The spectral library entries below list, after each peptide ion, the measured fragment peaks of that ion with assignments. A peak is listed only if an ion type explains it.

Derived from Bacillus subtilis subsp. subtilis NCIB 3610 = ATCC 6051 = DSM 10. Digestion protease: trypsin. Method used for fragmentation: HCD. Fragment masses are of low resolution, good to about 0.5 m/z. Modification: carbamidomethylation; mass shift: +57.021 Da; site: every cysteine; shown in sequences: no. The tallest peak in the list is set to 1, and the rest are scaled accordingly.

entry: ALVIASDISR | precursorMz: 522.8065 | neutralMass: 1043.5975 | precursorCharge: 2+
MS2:
244.14|0.12 [y2-H2O]
262.11|0.16 [y2]
284.15|0.60 [b3]
375.21|0.29 [y3]
468.23|0.13 [b5]
577.27|0.35 [y5]
648.32|1.00 [y6]
761.28|0.90 [y7]
860.37|0.15 [y8]
ID confidence: very strong, 99%